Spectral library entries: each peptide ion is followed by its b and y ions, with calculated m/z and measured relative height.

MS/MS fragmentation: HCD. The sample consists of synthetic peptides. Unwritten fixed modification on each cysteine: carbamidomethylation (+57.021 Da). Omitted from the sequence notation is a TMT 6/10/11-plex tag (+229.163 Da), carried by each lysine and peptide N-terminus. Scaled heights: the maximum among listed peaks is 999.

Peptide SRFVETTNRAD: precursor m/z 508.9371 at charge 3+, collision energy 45
134.045;295 y1
205.082;147 y2
237.155;999 b2++
310.690;147 b3++
317.202;246 b1
360.224;164 b4++
361.183;115 y3
424.745;557 b5++
473.303;33 b2
475.226;197 y4
475.269;180 b6++
525.793;246 b7++
576.274;410 y5
582.814;508 b8++
604.805;33 y10++
677.321;639 y6
806.364;410 y7
905.432;164 y8
1052.501;115 y9
1164.621;33 b8

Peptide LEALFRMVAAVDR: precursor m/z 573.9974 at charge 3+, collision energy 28
175.119;666 y1
480.297;166 b6++
531.289;166 y5
656.418;166 b4
666.389;166 b10++
761.397;166 y7
773.437;999 b12++

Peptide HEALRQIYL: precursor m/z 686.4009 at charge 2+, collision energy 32
295.165;337 y2
367.229;349 b1
418.751;421 b5++
482.780;361 b6++
496.272;409 b2
539.322;795 b7++
567.309;120 b3
620.854;999 b8++
680.393;156 b4
692.409;96 y5
836.494;120 b5
876.530;518 y7
1005.573;614 y8
1077.637;96 b7

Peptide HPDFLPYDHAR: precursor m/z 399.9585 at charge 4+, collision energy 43
175.119;480 y1
184.118;80 b1++
192.111;100 y3++
232.645;10 b2++
246.156;370 y2
249.625;10 y4++
290.158;999 b3++
331.156;40 y5++
363.692;110 b4++
367.229;889 b1
379.683;50 y6++
383.215;729 y3
498.242;180 y4
579.309;380 b3
661.305;190 y5
726.377;120 b4
758.358;160 y6

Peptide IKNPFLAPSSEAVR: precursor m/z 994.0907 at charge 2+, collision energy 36
175.119;579 y1
274.187;40 y2
343.254;370 b1
345.224;260 y3
621.902;460 b7++
700.512;480 b2
713.945;60 b9++
745.384;460 y7
757.461;40 b10++
814.555;769 b3
816.421;320 y8
821.982;150 b11++
822.967;320 y13++
857.501;200 b12++
907.035;140 b13++
911.608;40 b4
929.505;420 y9
1058.676;270 b5
1076.573;90 y10
1171.760;470 b6
1173.626;999 y11
1242.797;539 b7
1287.669;410 y12
1644.927;170 y13
1813.062;100 b13

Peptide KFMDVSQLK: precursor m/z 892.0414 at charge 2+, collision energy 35
376.276;949 y1
489.360;310 y2
490.786;130 b4++
583.836;60 b6++
587.428;549 b1
617.418;140 y3
647.865;130 b7++
704.450;290 y4
734.497;130 b2
803.519;529 y5
865.537;100 b3
918.546;120 y6
980.564;999 b4
1049.586;120 y7
1079.632;170 b5
1166.664;120 b6
1196.655;190 y8
1294.723;150 b7
1407.807;100 b8

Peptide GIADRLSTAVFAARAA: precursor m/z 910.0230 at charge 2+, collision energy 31
586.340;500 b4
617.357;999 y12++
829.981;749 b14++
865.499;500 b15++

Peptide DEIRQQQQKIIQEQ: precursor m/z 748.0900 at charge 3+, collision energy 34
147.076;151 y1
276.119;71 y2
345.197;999 b1
372.216;424 b4++
404.178;91 y3
436.245;141 b5++
474.240;968 b2
500.275;121 b6++
564.304;131 b7++
587.324;464 b3
628.333;212 b8++
743.425;182 b4
806.962;323 b9++
828.473;141 y11++
863.504;192 b10++
871.484;71 b5
885.015;303 y12++
920.046;161 b11++
949.536;182 y13++
984.076;61 b12++
987.604;71 y6
999.542;71 b6
1255.659;111 b8

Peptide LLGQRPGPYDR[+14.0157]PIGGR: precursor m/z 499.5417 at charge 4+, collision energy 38
175.119;90 y1
250.153;150 y5++
289.162;170 y3
335.211;490 y6++
343.254;220 b1
348.858;20 y9+++
392.725;20 y7++
399.263;370 b5++
400.216;80 y11+++
402.246;140 y4
456.338;240 b2
474.257;40 y8++
476.301;180 b7++
499.299;829 y5
513.360;170 b3
513.943;30 y14+++
522.783;200 y9++
551.294;270 y10++
551.638;140 y15+++
569.668;30 b13+++
588.675;40 b14+++
599.820;999 y11++
606.359;70 b9++
607.683;160 b15+++
641.418;110 b4
663.872;430 b10++
669.415;20 y6